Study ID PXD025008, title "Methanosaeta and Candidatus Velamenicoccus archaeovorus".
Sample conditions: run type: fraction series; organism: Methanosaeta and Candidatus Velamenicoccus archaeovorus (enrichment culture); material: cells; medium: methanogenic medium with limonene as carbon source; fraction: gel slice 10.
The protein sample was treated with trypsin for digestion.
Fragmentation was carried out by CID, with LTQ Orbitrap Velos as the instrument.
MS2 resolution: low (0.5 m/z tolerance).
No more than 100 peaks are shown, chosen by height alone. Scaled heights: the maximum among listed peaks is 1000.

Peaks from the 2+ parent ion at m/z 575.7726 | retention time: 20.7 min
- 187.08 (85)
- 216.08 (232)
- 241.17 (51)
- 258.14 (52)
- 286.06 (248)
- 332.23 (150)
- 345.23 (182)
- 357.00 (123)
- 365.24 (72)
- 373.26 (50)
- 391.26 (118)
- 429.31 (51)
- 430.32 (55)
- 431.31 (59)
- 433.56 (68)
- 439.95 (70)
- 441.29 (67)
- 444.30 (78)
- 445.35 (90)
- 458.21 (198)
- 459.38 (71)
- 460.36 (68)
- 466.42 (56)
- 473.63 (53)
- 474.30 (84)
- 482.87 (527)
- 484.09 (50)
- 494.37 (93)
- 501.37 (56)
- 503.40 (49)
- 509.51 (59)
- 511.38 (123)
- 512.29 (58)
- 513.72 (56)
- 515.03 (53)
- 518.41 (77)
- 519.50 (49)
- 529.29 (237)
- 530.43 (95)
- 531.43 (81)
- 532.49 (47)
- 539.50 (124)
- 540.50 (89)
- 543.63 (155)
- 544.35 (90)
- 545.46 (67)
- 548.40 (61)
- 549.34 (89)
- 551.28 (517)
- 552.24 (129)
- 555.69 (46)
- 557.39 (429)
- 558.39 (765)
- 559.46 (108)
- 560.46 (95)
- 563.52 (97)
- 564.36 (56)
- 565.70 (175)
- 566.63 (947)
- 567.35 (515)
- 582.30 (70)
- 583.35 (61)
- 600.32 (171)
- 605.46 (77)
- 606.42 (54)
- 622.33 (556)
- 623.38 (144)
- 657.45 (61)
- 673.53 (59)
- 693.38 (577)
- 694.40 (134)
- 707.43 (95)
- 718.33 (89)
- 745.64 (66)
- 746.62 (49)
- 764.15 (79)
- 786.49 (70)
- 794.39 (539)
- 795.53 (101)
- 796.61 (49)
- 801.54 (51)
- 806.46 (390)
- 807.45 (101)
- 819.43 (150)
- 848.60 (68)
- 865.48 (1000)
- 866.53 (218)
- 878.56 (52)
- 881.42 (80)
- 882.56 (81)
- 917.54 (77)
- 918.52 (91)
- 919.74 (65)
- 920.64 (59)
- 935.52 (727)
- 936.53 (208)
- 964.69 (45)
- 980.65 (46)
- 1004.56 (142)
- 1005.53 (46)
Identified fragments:
| m/z | ion |
|---|---|
| 332.23 | y3 |
| 445.35 | y4 |
| 707.43 | y6 |
| 794.39 | y7 |
| 865.48 | y8 |
| 482.87 | y9++ |
| 187.08 | b2 |
| 286.06 | b3 |
| 444.30 | b5 |
| 819.43 | b8 |
| 1004.56 | b10 |
| 566.63 | p-H2O++ |
| 795.53 | y7 isotope |
| 866.53 | y8 isotope |
| 1005.53 | b10 isotope |
Assignment: DAVASM[Oxidation]DLGQK
Confidence: very strong, 99%
Close rivals: none in contention
Calculated mass: 1149.5336 Da; Share of listed intensity explained: 28%; Cleavages seen: 7 of 10; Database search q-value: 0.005; Order not fixed by the main ion series: D1-A2, M6-D7, G9-Q10